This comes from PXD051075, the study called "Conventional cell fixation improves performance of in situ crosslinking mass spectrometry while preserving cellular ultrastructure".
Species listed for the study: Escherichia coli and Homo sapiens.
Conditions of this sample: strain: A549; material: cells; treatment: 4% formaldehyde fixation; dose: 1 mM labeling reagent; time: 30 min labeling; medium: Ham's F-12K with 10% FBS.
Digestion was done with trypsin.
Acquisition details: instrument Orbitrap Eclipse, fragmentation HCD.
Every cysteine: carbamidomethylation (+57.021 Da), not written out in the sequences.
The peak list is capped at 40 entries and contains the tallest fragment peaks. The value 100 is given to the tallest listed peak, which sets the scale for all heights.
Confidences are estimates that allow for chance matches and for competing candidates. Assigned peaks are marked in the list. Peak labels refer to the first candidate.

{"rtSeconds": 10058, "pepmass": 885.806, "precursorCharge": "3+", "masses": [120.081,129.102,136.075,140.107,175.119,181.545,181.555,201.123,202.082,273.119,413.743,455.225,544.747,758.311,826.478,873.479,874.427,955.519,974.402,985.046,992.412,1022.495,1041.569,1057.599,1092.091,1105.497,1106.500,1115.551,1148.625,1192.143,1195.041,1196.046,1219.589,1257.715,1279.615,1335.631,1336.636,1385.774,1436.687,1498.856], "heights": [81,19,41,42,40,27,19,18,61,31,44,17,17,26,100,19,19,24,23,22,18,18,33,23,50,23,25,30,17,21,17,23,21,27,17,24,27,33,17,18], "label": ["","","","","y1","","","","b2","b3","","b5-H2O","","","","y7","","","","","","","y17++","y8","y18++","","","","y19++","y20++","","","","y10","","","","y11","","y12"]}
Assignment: SNASLTNNQNLIQSLK(prop)EDLNKVR (0.85)
Intensity explained: 33% | Bonds covered: 11 of 22 | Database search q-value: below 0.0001 | Protein's organism: Homo sapiens | Neutral mass: 2654.396 Da